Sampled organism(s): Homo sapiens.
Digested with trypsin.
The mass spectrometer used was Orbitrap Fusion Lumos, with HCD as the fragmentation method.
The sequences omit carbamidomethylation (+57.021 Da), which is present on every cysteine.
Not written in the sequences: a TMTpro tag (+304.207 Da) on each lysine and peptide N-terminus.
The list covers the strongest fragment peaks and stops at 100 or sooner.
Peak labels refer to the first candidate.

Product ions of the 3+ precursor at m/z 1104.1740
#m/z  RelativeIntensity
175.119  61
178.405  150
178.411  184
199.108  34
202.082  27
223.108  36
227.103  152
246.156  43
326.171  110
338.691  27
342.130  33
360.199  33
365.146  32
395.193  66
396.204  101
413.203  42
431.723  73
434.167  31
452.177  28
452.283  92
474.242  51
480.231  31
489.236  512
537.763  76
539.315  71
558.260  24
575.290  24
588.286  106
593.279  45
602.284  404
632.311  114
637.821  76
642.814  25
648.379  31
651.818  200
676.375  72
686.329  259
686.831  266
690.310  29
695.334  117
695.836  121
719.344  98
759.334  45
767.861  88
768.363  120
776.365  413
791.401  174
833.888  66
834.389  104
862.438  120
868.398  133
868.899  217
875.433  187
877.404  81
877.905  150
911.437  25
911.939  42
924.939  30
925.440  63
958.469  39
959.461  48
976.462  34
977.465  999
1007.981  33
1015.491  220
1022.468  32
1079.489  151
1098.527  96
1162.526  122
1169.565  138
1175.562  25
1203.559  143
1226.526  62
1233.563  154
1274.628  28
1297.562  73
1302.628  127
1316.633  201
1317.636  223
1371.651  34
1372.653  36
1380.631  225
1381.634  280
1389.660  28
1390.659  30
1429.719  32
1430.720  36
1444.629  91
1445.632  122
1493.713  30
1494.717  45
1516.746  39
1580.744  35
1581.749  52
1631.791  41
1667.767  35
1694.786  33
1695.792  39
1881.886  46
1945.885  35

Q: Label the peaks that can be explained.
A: 175.119 y1 +R, 246.156 y2 +A, 360.199 y3 +N, 474.242 y4 +N, 575.290 y5 +T, 632.311 y6 +G, 719.344 y7 +S, 776.365 y8 +G, 875.433 y9 +V, 1022.468 y10 +M(+15.99), 1079.489 y11 +G, 1226.526 y12 +M(+15.99), 1297.562 y13 +A, 1444.629 y14 +F, 452.283 b1 +F, 539.315 b2 +S, 676.375 b3 +H, 338.691 b3^2, 791.401 b4 +D, 396.204 b4^2, 862.438 b5 +A, 431.723 b5^2, 977.465 b6 +D, 489.236 b6^2, 537.763 b7^2 +P, 1203.559 b8 +E, 602.284 b8^2, 1302.628 b9 +V, 651.818 b9^2, 1389.660 b10 +S, 695.334 b10^2, 833.888 b12^2 +YN, 877.404 b13^2 +S, 558.260 y5-NH3, 759.334 y8-NH3, 958.469 y10-CH4SO, 1015.491 y11-CH4SO, 1162.526 y12-CH4SO, 1233.563 y13-CH4SO, 1380.631 y14-CH4SO, 1493.713 y15-CH4SO, 1580.744 y16-CH4SO, 1694.786 y17-CH4SO, 959.461 b6-H2O, 480.231 b6-H2O^2, 593.279 b8-H2O^2, 642.814 b9-H2O^2, 1371.651 b10-H2O, 686.329 b10-H2O^2, 767.861 b11-H2O^2, 868.398 b13-H2O^2, 924.939 b14-H2O^2, 925.440 b14-NH3^2, 648.379 a3, 1175.562 a8, 1274.628 a9, 199.108 PE-CO internal, 202.082 NS internal, 227.103 PE internal, 326.171 PEV internal, 342.130 DPE internal, 365.146 SYN internal, 413.203 PEVS internal, 452.177 SYNS internal, 690.310 PEVSYN internal, 686.831 b10-H2O^2 iso1, 695.836 b10^2 iso1, 768.363 b11-H2O^2 iso1, 834.389 b12^2 iso1, 868.899 b13-H2O^2 iso1, 877.905 b13^2 iso1, 1372.653 b10-H2O iso1, 1381.634 y14-CH4SO iso1, 1390.659 b10 iso1, 1445.632 y14 iso1, 1494.717 y15-CH4SO iso1, 1581.749 y16-CH4SO iso1, 1695.792 y17-CH4SO iso1

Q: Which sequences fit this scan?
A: FSHDADPEVSYNSIFAM(+15.99)GM(+15.99)VGSGTNNAR
Reliability: 99%

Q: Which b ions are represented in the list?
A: b1, b2, b3, b4, b5, b6, b7, b8, b9, b10, b12 and b13.